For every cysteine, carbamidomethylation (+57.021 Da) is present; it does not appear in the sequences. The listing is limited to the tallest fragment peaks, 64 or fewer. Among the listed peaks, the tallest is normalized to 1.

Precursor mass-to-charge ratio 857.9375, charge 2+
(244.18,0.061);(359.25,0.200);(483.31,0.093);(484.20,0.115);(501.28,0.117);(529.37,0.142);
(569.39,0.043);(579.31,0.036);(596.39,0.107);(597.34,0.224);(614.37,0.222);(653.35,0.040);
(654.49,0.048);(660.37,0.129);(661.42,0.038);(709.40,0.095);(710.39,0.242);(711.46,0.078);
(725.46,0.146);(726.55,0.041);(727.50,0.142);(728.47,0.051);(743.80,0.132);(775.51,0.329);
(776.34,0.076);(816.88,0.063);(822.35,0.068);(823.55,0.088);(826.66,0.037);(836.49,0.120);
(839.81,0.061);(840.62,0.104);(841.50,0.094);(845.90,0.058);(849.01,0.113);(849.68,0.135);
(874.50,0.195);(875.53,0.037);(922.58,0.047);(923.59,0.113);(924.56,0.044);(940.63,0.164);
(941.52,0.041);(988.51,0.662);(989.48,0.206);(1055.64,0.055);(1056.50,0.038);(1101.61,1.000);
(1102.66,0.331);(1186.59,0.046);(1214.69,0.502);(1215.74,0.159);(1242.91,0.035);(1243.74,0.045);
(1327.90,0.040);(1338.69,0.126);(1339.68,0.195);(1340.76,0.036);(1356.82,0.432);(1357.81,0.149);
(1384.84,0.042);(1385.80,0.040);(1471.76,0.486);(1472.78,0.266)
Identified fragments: 244.18 (y2) | 359.25 (y3) | 483.31 (b5-18) | 484.20 (b5-17) | 501.28 (b5) | 529.37 (y5) | 596.39 (b6-18) | 597.34 (b6-17) | 614.37 (b6) | 660.37 (y6) | 661.42 (y6+i) | 709.40 (b7-18) | 710.39 (b7-17) | 711.46 (b7-17+i) | 727.50 (b7) | 728.47 (b7+i) | 743.80 (y14^2) | 775.51 (y7) | 776.34 (y7+i) | 823.55 (b8-18) | 841.50 (b8) | 849.01 (prec-18^2) | 874.50 (y8) | 875.53 (y8+i) | 922.58 (b9-18) | 923.59 (b9-17) | 924.56 (b9-17+i) | 940.63 (b9) | 941.52 (b9+i) | 988.51 (y9) | 989.48 (y9+i) | 1055.64 (b10) | 1056.50 (b10+i) | 1101.61 (y10) | 1102.66 (y10+i) | 1186.59 (b11) | 1214.69 (y11) | 1215.74 (y11+i) | 1243.74 (b12) | 1327.90 (y12) | 1338.69 (b13-18) | 1339.68 (b13-17) | 1340.76 (b13-17+i) | 1356.82 (b13) | 1357.81 (b13+i) | 1384.84 (y13) | 1385.80 (y13+i) | 1471.76 (b14) | 1472.78 (b14+i)
Hits:
  DNTGLIINVDMGLDPK - 99%
Formula: C73H123N19O26S
Monoisotopic mass: 1713.8607 Da
Error: -0.2 ppm
Matched intensity: 89%
Cleavages seen: 13 of 15
Precursor neutral mass: 1713.860 Da

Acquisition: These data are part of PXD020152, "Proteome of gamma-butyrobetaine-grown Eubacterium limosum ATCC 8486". Sample source (organism): Eubacterium limosum. Experimental condition: strain: ATCC 8486; genome: CP019962.1; material: cells; treatment: gamma-butyrobetaine as growth substrate; dose: 50 mM; medium: defined anaerobic low salt medium. Proteins were subjected to digestion with trypsin. Spectrometer: Orbitrap Fusion. Low-resolution MS/MS; allow 0.5 m/z on fragment masses.